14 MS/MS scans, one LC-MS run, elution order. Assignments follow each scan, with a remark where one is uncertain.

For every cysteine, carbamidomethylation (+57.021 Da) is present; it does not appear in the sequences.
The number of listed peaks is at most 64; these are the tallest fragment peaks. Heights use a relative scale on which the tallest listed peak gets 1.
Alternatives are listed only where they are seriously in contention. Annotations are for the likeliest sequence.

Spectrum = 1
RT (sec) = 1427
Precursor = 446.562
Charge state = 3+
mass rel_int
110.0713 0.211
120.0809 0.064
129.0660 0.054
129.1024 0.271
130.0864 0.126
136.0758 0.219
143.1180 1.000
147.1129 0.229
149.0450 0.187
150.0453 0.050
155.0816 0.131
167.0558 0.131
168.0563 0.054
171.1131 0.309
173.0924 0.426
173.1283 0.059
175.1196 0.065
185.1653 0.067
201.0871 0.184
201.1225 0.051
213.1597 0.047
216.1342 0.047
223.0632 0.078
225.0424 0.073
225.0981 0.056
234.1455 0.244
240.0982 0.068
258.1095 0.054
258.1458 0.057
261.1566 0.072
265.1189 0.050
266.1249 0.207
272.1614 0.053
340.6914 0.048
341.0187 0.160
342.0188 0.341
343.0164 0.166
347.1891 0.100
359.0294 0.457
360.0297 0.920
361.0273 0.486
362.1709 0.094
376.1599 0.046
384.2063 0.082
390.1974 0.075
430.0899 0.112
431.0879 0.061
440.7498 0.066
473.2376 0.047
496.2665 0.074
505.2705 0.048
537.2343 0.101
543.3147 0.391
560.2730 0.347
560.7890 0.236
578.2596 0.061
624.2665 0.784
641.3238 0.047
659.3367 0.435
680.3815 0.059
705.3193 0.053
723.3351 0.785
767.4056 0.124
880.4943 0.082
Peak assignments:
| m/z | ion |
|---|---|
| 147.11 | y1 |
| 347.19 | y3 |
| 543.31 | y5 |
| 272.16 | y5^2 |
| 340.69 | y6^2 |
| 767.41 | y7 |
| 384.21 | y7^2 |
| 880.49 | y8 |
| 440.75 | y8^2 |
| 505.27 | y9^2 |
| 201.09 | b2 |
| 129.10 | y1-H2O |
| 130.09 | y1-NH3 |
| 258.15 | y2-H2O |
| 496.27 | y9-H2O^2 |
| 560.79 | y10-NH3^2 |
| 173.09 | a2 |
| 110.07 | immonium H |
Possible identities:
  AEQELSHPVAEK (99%)
PTMs: none; Calculated monoisotopic mass: 1336.6623 Da; Protein match: allantoinase (zgc:103559, A0AB13ABT0); Order taken from the database: A1-E2, P8-V9, A10-E11

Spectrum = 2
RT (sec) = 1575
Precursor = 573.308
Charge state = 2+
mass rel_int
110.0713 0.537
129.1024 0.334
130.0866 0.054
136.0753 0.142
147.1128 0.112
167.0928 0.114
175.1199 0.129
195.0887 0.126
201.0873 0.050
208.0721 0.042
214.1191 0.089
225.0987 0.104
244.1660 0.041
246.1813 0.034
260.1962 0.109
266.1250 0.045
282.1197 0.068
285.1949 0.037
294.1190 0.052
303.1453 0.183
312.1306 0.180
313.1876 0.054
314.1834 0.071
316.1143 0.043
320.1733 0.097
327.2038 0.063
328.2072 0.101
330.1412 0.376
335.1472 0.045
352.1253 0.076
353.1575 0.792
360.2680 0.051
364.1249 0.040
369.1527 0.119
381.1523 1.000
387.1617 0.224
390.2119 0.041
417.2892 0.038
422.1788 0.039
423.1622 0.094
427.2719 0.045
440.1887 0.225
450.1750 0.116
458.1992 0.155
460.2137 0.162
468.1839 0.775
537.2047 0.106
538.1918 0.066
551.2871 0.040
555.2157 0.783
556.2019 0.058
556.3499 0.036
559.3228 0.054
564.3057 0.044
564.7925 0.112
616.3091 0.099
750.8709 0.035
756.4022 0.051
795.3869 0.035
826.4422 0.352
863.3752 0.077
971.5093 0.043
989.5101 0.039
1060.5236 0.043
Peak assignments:
| m/z | ion |
|---|---|
| 175.12 | y1 |
| 390.21 | y3 |
| 616.31 | y5 |
| 826.44 | y7 |
| 320.17 | b2 |
| 314.18 | b5^2 |
| 756.40 | b6 |
| 971.51 | b8 |
| 303.15 | b2-NH3 |
| 564.31 | p-H2O^2 |
| 564.79 | p-NH3^2 |
| 136.08 | immonium Y |
Possible identities:
  YRPLPETNR (45%)

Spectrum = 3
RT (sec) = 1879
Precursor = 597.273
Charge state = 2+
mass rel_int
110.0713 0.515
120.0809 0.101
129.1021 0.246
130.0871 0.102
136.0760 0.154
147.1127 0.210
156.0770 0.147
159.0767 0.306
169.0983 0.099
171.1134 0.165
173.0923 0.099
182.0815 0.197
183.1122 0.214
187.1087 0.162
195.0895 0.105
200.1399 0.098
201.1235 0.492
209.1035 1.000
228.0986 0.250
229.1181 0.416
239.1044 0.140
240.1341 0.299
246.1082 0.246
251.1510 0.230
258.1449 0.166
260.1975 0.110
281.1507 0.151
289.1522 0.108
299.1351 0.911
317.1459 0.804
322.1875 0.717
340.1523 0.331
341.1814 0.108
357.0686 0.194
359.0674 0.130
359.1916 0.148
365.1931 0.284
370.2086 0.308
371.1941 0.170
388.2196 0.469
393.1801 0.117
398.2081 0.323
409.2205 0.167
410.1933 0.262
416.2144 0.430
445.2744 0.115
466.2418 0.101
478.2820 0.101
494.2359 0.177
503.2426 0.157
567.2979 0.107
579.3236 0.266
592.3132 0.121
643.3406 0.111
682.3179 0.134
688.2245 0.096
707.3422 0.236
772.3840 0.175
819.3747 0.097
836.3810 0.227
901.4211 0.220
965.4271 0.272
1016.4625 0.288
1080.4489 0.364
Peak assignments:
| m/z | ion |
|---|---|
| 147.11 | y1 |
| 260.20 | y2 |
| 445.27 | y4 |
| 592.31 | y5 |
| 707.34 | y6 |
| 836.38 | y7 |
| 965.43 | y8 |
| 1080.45 | y9 |
| 229.12 | b2 |
| 129.10 | y1-H2O |
| 130.09 | y1-NH3 |
| 643.34 | y6-CH4SO |
| 772.38 | y7-CH4SO |
| 901.42 | y8-CH4SO |
| 340.15 | b3-H2O |
| 201.12 | a2 |
Possible identities:
  LDEEDM(ox)NALK (99%)
PTMs: oxidation on M6; Calculated monoisotopic mass: 1192.5282 Da; Order taken from the database: N7-A8

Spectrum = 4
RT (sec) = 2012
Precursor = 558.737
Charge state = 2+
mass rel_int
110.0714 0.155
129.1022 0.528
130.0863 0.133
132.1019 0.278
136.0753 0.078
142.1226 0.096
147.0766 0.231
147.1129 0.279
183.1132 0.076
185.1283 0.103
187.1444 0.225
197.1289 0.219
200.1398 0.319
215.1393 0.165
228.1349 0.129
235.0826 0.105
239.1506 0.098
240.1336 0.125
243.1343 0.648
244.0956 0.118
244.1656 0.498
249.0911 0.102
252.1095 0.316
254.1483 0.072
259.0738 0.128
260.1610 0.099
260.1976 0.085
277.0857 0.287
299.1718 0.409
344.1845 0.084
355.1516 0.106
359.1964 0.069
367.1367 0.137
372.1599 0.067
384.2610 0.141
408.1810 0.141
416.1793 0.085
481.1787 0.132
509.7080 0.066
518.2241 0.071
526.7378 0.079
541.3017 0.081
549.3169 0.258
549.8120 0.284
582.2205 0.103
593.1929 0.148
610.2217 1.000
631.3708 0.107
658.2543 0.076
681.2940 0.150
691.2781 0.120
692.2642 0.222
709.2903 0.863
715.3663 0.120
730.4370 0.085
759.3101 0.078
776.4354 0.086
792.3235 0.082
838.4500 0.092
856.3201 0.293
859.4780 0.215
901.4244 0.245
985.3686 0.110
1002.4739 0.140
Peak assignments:
| m/z | ion |
|---|---|
| 132.10 | y1 |
| 408.18 | y3 |
| 252.11 | b2 |
| 367.14 | b3 |
| 481.18 | b4 |
| 610.22 | b5 |
| 709.29 | b6 |
| 355.15 | b6^2 |
| 856.32 | b7 |
| 985.37 | b8 |
| 243.13 | y2-H2O |
| 344.18 | y3-CH4SO |
| 235.08 | b2-NH3 |
| 593.19 | b5-NH3 |
| 691.28 | b6-H2O |
| 692.26 | b6-NH3 |
| 792.32 | b7-CH4SO |
| 681.29 | a6 |
| 526.74 | p-CH4SO^2 |
| 110.07 | immonium H |
Possible identities:
  NHDNEVM(ox)EL (99%)
PTMs: oxidation on M7; Calculated monoisotopic mass: 1115.4553 Da; Order taken from the database: N1-H2

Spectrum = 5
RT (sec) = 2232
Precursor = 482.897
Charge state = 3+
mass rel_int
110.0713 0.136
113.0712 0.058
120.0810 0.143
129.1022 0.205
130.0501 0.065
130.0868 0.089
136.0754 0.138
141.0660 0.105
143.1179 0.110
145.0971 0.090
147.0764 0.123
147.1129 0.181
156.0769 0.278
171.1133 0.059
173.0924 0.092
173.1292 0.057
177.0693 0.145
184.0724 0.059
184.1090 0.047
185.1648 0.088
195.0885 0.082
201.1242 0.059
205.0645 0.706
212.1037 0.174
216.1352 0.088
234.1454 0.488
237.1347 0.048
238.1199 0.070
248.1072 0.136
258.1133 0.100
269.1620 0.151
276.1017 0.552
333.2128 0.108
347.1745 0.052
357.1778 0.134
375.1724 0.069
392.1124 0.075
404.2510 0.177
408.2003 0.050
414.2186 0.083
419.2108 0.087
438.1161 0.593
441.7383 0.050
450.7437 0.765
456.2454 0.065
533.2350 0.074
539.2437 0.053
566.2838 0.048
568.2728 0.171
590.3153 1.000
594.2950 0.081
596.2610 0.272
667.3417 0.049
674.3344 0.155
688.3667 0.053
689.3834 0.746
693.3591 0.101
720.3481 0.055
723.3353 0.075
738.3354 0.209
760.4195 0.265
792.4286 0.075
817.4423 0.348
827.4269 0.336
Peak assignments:
| m/z | ion |
|---|---|
| 147.11 | y1 |
| 234.15 | y2 |
| 738.34 | y6 |
| 195.09 | b2 |
| 408.20 | b5 |
| 539.24 | b6 |
| 596.26 | b7 |
| 129.10 | y1-H2O |
| 130.09 | y1-NH3 |
| 216.14 | y2-H2O |
| 674.33 | y6-CH4SO |
| 110.07 | immonium H |
Possible identities:
  GHVGGMGIDM(ox)EISK (90%)
PTMs: oxidation on M10; Calculated monoisotopic mass: 1445.6643 Da; Protein match: Dihydrolipoyl dehydrogenase (dldh, Q803L1); Order taken from the database: G1-H2, V3-G5, D9-I12

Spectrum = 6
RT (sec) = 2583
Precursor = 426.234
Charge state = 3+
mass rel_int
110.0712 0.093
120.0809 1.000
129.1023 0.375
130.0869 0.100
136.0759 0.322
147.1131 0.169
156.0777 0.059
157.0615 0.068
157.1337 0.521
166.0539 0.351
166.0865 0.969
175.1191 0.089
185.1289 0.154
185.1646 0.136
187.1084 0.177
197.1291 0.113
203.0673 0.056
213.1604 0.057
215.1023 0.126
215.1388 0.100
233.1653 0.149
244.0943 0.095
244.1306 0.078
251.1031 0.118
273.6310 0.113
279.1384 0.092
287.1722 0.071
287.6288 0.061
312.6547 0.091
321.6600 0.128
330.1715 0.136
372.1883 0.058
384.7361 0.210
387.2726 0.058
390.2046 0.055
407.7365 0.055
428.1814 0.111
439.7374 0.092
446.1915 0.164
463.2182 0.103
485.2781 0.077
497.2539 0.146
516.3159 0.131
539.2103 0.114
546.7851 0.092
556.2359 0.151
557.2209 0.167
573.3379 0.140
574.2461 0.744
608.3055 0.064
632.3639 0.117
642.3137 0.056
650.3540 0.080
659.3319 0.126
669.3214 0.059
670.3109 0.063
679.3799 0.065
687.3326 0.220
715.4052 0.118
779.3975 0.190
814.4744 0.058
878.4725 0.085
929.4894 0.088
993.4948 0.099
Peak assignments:
| m/z | ion |
|---|---|
| 147.11 | y1 |
| 632.36 | y5 |
| 779.40 | y6 |
| 390.20 | y6^2 |
| 878.47 | y7 |
| 439.74 | y7^2 |
| 993.49 | y8 |
| 497.25 | y8^2 |
| 546.79 | y9^2 |
| 185.13 | b2 |
| 129.10 | y1-H2O |
| 130.09 | y1-NH3 |
| 715.41 | y6-CH4SO |
| 814.47 | y7-CH4SO |
| 407.74 | y7-CH4SO^2 |
| 157.13 | a2 |
Possible identities:
  ALVDVM(ox)EDKLK (99%)
PTMs: oxidation on M6; Calculated monoisotopic mass: 1275.6744 Da; Protein match: L-lactate dehydrogenase A chain (ldha, Q9PVK5); Order taken from the database: A1-L2, E7-L10

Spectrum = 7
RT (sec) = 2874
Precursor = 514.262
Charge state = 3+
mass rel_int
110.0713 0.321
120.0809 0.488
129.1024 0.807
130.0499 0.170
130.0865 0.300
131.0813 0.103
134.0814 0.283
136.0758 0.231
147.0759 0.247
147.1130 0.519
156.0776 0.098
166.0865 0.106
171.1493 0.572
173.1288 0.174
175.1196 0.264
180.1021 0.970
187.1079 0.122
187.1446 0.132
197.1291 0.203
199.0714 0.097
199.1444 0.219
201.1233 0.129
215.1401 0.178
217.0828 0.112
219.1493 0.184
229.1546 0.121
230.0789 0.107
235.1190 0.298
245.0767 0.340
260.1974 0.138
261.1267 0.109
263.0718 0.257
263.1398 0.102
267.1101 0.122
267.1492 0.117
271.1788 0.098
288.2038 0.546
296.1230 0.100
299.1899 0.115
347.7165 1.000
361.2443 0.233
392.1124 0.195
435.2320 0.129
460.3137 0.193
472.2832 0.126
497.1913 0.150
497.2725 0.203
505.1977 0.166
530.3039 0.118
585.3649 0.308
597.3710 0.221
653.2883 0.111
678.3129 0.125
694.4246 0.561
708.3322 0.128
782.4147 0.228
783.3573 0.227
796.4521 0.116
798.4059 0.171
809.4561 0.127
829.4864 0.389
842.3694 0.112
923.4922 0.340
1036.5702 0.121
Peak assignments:
| m/z | ion |
|---|---|
| 147.11 | y1 |
| 260.20 | y2 |
| 361.24 | y3 |
| 460.31 | y4 |
| 597.37 | y5 |
| 299.19 | y5^2 |
| 694.42 | y6 |
| 347.72 | y6^2 |
| 809.46 | y7 |
| 923.49 | y8 |
| 1036.57 | y9 |
| 261.13 | b2 |
| 505.20 | b4 |
| 129.10 | y1-H2O |
| 130.09 | y1-NH3 |
| 197.13 | b2-CH4SO |
| 783.36 | b7-CH4SO |
| 392.11 | int M(ox)DE |
| 435.23 | int PHVT |
| 110.07 | immonium H |
Possible identities:
  LM(ox)DEINDPHVTIK (99%)
PTMs: oxidation on M2; Calculated monoisotopic mass: 1539.7603 Da; Protein match: Cytochrome c oxidase subunit 2 (mt-co2, Q9MIY7); Order taken from the database: L1-M2, D3-E4

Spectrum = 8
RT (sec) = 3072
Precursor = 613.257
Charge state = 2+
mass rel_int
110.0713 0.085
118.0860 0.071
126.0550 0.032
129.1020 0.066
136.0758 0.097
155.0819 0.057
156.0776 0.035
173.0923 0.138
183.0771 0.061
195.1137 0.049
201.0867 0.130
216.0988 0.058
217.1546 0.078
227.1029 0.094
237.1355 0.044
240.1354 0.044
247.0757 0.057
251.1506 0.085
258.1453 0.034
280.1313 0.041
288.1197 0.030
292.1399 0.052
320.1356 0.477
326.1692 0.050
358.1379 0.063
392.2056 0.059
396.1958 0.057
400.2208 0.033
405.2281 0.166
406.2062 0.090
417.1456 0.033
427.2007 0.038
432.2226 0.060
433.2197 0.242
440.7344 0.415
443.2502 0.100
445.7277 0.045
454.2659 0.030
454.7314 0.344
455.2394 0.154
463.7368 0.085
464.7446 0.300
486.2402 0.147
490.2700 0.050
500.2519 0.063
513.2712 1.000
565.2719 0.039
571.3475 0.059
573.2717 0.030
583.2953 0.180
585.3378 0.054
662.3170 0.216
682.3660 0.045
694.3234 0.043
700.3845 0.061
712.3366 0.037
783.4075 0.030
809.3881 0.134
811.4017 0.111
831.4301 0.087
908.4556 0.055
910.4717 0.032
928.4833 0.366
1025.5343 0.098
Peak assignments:
| m/z | ion |
|---|---|
| 565.27 | y5 |
| 662.32 | y6 |
| 247.08 | b2 |
| 201.09 | y2-NH3 |
| 288.12 | y3-NH3 |
| 417.15 | b4-H2O |
| 136.08 | immonium Y |
Possible identities:
  MDSTEPPYSQA (70%)

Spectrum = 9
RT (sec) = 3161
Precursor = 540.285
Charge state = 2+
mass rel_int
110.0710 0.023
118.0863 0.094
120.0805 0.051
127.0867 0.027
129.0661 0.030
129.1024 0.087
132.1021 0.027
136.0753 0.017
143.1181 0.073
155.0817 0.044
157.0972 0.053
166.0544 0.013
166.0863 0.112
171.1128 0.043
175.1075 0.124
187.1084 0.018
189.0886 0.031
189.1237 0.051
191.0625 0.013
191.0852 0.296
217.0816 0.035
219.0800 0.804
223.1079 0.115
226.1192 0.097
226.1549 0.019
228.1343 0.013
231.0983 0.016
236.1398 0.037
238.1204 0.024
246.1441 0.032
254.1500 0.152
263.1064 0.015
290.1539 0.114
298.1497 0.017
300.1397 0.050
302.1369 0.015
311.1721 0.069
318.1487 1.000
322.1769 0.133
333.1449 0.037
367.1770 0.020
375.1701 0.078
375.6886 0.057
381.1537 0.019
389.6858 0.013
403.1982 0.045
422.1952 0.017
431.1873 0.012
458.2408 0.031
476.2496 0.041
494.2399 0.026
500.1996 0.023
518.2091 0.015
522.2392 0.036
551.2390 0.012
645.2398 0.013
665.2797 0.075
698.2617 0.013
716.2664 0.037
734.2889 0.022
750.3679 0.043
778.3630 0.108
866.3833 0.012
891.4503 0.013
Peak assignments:
| m/z | ion |
|---|---|
| 132.10 | y1 |
| 189.12 | y2 |
| 422.20 | b3 |
| 551.24 | b4 |
| 665.28 | b5 |
| 333.14 | b5^2 |
| 778.36 | b6 |
| 389.69 | b6^2 |
| 891.45 | b7 |
| 171.11 | y2-H2O |
| 458.24 | y8-NH3^2 |
| 750.37 | a6 |
| 110.07 | immonium H |
| 120.08 | immonium F |
Possible identities:
  FHHENIIGI (80%)

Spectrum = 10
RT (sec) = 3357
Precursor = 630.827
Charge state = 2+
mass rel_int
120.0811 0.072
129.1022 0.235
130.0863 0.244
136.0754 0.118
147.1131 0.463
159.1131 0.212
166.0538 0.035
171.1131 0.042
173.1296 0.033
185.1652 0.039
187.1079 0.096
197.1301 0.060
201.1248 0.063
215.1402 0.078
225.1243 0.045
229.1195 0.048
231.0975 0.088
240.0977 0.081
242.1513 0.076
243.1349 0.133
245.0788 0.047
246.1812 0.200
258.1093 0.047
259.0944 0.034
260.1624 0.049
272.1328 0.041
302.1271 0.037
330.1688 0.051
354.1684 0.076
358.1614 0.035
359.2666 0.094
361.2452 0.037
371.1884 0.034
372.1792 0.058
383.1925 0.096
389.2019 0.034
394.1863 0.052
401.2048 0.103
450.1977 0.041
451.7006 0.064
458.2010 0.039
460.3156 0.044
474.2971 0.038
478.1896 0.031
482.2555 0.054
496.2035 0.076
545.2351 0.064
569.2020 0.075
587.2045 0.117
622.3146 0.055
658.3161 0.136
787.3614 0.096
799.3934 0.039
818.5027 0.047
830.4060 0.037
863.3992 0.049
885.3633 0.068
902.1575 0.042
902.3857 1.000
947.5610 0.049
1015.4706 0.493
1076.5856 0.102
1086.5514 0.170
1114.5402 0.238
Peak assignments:
| m/z | ion |
|---|---|
| 147.11 | y1 |
| 246.18 | y2 |
| 359.27 | y3 |
| 474.30 | y4 |
| 272.13 | b2 |
| 458.20 | b4 |
| 545.24 | b5 |
| 658.32 | b6 |
| 787.36 | b7 |
| 394.19 | b7^2 |
| 902.39 | b8 |
| 451.70 | b8^2 |
| 1015.47 | b9 |
| 1114.54 | b10 |
| 129.10 | y1-H2O |
| 130.09 | y1-NH3 |
| 885.36 | b8-NH3 |
| 1086.55 | a10 |
| 622.31 | p-NH3^2 |
| 173.13 | int SL-CO |
| 201.12 | int SL |
| 215.14 | int LE-CO |
| 225.12 | int LE-H2O |
| 229.12 | int DL |
| 243.13 | int LE |
| 245.08 | int ED |
| 330.17 | int ESL |
| 358.16 | int LED |
Possible identities:
  RDGESLEDLVK (99%)
PTMs: none; Calculated monoisotopic mass: 1259.6357 Da; Protein match: Plastin-2 (lcp1, Q6P698); Order taken from the database: R1-D2, G3-E4

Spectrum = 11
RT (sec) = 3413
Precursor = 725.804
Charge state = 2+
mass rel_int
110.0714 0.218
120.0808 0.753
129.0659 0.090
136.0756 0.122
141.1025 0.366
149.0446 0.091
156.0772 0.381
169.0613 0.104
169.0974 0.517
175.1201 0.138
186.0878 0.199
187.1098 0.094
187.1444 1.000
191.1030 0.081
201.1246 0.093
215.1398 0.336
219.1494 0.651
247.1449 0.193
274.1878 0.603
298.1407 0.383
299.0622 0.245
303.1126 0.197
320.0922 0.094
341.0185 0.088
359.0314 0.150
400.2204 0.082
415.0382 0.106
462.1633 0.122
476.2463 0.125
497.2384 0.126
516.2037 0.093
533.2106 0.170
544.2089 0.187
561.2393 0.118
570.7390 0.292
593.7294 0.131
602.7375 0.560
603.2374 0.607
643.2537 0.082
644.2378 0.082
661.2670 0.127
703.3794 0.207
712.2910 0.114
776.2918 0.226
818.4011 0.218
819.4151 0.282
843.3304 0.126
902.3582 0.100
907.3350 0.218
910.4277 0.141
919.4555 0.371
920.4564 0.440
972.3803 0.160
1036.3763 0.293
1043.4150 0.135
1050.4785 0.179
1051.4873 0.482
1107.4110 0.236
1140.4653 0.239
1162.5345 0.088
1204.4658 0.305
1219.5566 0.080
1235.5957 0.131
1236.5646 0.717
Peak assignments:
| m/z | ion |
|---|---|
| 156.08 | y1 |
| 303.11 | y2 |
| 533.21 | y4 |
| 661.27 | y5 |
| 776.29 | y6 |
| 907.34 | y7 |
| 1036.38 | y8 |
| 1107.41 | y9 |
| 1204.47 | y10 |
| 602.74 | y10^2 |
| 247.14 | b2 |
| 643.25 | y5-H2O |
| 644.24 | y5-NH3 |
| 712.29 | y6-CH4SO |
| 843.33 | y7-CH4SO |
| 972.38 | y8-CH4SO |
| 1043.42 | y9-CH4SO |
| 1140.47 | y10-CH4SO |
| 570.74 | y10-CH4SO^2 |
| 593.73 | y10-H2O^2 |
| 219.15 | a2 |
| 298.14 | int PAE |
| 544.21 | int PAEMD |
| 110.07 | immonium H |
| 120.08 | immonium F |
| 603.24 | y10^2 iso1 |
Possible identities:
  VFPAEMDQTEM(ox)H (99%)
PTMs: oxidation on M11; Calculated monoisotopic mass: 1449.5905 Da; Protein match: Calreticulin (calr3a, Q6PE26); Order taken from the database: V1-F2, T9-E10

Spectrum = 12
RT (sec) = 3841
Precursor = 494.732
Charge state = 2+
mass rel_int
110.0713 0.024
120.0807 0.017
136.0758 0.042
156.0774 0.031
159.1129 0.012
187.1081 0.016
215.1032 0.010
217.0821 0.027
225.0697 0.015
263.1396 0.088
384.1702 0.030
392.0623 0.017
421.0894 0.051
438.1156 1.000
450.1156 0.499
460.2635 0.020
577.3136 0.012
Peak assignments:
| m/z | ion |
|---|---|
| 156.08 | y1 |
| 384.17 | y3 |
| 215.10 | b2 |
| 187.11 | a2 |
| 110.07 | immonium H |
| 136.08 | immonium Y |
Possible identities:
  VDYNLPMH (45%)

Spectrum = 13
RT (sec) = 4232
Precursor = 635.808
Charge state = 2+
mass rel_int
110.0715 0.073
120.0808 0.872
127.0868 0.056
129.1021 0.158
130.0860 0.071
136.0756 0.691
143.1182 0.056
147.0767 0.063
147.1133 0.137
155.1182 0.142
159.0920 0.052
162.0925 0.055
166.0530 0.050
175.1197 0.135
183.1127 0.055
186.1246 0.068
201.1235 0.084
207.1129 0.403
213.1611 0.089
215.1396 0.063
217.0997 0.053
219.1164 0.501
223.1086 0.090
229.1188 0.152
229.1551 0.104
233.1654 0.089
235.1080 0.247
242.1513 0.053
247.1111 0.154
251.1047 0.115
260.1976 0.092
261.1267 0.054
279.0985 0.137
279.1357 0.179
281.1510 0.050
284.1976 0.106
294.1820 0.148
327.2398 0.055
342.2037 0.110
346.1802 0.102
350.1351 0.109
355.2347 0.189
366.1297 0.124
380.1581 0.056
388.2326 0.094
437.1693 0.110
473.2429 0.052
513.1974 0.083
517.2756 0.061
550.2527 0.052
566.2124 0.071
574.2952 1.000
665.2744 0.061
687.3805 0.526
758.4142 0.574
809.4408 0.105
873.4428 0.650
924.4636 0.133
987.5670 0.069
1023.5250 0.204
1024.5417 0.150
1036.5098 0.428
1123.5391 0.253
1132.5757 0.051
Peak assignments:
| m/z | ion |
|---|---|
| 175.12 | y1 |
| 388.23 | y3 |
| 517.28 | y4 |
| 574.30 | y5 |
| 687.38 | y6 |
| 758.41 | y7 |
| 873.44 | y8 |
| 1036.51 | y9 |
| 1123.54 | y10 |
| 235.11 | b2 |
| 513.20 | b4 |
| 279.14 | y5-NH3^2 |
| 217.10 | b2-H2O |
| 380.16 | b3-H2O |
| 207.11 | a2 |
| 223.11 | int SY-CO |
| 242.15 | int AIG |
| 251.10 | int SY |
| 279.10 | int YD |
| 350.14 | int YDA |
| 366.13 | int SYD |
| 437.17 | int SYDA |
| 120.08 | immonium F |
| 136.08 | immonium Y |
Possible identities:
  FSYDAIGQ(deam)NVR (95%)
PTMs: deamidation on Q8; Calculated monoisotopic mass: 1269.5990 Da; Protein match: Ependymin (epdl2, F1R8R9); Order taken from the database: N9-V10

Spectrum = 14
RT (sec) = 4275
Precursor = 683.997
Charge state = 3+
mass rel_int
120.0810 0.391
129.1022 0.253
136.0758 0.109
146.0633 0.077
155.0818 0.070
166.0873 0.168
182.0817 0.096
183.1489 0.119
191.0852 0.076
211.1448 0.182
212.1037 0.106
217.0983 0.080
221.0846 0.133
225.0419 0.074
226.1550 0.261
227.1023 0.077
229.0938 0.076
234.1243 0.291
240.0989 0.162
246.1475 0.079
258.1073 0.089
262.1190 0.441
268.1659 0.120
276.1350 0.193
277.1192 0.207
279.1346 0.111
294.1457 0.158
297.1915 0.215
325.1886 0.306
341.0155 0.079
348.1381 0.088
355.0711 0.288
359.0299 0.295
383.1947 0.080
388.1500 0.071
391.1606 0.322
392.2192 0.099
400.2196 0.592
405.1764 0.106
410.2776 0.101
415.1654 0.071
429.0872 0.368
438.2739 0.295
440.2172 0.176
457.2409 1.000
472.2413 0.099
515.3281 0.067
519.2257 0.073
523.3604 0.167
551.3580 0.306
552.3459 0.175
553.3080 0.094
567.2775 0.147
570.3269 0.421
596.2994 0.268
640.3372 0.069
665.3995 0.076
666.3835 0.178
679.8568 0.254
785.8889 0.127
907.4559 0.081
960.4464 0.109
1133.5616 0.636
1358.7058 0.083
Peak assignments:
| m/z | ion |
|---|---|
| 515.33 | y4 |
| 907.46 | y7 |
| 1133.56 | y9 |
| 567.28 | y9^2 |
| 1358.71 | y11 |
| 679.86 | y11^2 |
| 785.89 | y13^2 |
| 348.14 | b3-H2O |
| 191.09 | a2 |
| 120.08 | immonium F |
| 136.08 | immonium Y |
Possible identities:
  MSFNPDPKPEYNDQLVR (75%)

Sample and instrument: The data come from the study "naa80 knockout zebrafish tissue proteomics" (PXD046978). This sample is of Danio rerio origin. Experimental condition: material: gut; genotype: wild type. Digestion protease: trypsin. Acquired on Orbitrap Exploris 480 with HCD.